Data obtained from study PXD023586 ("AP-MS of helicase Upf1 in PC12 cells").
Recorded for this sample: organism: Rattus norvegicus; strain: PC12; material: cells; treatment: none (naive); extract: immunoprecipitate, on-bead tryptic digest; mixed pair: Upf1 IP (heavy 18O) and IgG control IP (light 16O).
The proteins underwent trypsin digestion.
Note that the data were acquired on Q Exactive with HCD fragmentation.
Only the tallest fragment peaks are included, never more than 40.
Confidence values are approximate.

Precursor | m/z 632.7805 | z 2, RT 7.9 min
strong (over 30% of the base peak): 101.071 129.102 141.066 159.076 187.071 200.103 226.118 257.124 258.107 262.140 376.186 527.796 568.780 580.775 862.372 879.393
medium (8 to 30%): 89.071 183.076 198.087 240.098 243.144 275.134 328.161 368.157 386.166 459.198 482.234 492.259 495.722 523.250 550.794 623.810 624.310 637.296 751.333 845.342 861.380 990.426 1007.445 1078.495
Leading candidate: ADAQQNNFNKD
Posterior probability: 0.99
Next best: n/a
Formula: C51H77N17O21
Monoisotopic mass: 1263.5480 Da
Error: -1.2 ppm
Explained intensity: 57%
Bonds covered: 8 of 10
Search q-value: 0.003
Order not fixed by the main ion series: A1-D2, K10-D11
Marked peaks:
y2 +KD 262.140
y3 +N 376.186
y4 +F 523.250
y5 +N 637.296
y6 +N 751.333
y7 +Q 879.393
y8 +Q 1007.445
y9 +A 1078.495
b2 +AD 187.071
b3 +A 258.107
b4 +Q 386.166
y7-H2O 861.380
y7-NH3 862.372
y8-NH3 990.426
y8-NH3²⁺ 495.722
b3-H2O 240.098
b4-H2O 368.157
a2 159.076
AQ internal 200.103
NK internal 243.144
QQ internal 257.124
AQQ internal 328.161
imm. Q 101.071